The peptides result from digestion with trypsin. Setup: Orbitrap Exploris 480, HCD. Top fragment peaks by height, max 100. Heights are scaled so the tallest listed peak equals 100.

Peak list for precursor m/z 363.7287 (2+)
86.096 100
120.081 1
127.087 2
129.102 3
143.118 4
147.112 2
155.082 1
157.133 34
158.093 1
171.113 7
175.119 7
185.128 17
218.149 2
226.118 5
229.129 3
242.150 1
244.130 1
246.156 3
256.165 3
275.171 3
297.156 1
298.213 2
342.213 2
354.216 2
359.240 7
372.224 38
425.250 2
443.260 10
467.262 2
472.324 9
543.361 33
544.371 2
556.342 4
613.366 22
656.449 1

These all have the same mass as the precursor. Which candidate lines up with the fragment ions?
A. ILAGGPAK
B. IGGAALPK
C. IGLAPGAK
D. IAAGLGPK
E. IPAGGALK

C (IGLAPGAK). The b and y ion matches total 5 for A, 4 for B, 8 for C, 4 for D and 3 for E.

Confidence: very strong
Ion assignments:
- immonium L/I, 86.10
- y4, 372.22
- internal LA-CO, 157.13
- y7, 613.37
- internal LA, 185.13
- y5, 443.26
- b2, 171.11
- internal APG, 226.12
- a2, 143.12
- y6, 556.34
- y3, 275.17
- y1-H2O, 129.10
- y2, 218.15
- y4-H2O, 354.22
- internal PG-CO, 127.09
- y1, 147.11
- internal PG, 155.08
- internal APGA, 297.16
- internal GLA, 242.15